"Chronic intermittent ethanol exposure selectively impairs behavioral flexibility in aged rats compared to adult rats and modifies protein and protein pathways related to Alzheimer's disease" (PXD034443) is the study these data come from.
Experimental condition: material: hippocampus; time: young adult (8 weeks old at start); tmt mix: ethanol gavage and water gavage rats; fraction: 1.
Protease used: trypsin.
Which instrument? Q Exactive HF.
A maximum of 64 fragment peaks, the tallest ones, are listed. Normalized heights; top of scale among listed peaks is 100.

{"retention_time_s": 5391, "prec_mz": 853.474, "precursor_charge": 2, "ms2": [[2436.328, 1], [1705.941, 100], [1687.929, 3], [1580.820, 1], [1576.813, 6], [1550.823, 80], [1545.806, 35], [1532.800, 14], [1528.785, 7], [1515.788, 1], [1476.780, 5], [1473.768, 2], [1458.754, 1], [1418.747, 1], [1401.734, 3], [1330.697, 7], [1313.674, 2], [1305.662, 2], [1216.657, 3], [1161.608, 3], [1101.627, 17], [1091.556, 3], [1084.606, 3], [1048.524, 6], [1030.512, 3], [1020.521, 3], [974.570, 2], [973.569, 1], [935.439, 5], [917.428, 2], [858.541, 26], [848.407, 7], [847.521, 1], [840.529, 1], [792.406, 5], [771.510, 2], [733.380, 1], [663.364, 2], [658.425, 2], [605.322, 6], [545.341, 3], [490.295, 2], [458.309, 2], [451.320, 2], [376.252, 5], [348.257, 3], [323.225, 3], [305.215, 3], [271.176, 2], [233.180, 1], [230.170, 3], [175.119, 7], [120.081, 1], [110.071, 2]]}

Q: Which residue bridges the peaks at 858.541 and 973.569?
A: Gap: 115.028 | Match: aspartate (D) | Residue mass: 115.027

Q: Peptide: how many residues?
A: 13 residues in total.

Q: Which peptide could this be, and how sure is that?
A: [TMTpro]-ANDQDSLISGILR
Estimated confidence: 99%

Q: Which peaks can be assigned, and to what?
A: precursor at 1705.941, y8 at 858.541, y10 at 1101.627, b5 at 848.407, y1 at 175.119, y12 at 1330.697, b3 at 605.322, b7 at 1048.524, b6 at 935.439, b1 at 376.252, y10-NH3 at 1084.606, b7-H2O at 1030.512, a1 at 348.257, b8 at 1161.608, y5 at 545.341, intact tag at 305.215, y11 at 1216.657, b10 at 1305.662, b6-H2O at 917.428, y2-NH3 at 271.176, y7 at 771.510, y12-NH3 at 1313.674, y6 at 658.425, y4 at 458.309, b2 at 490.295, b4 at 733.380, y9 at 973.569, y8-H2O at 840.529, b11 at 1418.747

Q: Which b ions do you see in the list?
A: b1, b2, b3, b4, b5, b6, b7, b8, b10 and b11.

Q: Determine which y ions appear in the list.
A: y1, y4, y5, y6, y7, y8, y9, y10, y11 and y12.

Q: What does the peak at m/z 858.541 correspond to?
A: That peak, m/z 858.541, is y8: the last 8 residues (SLISGILR), charge 1+.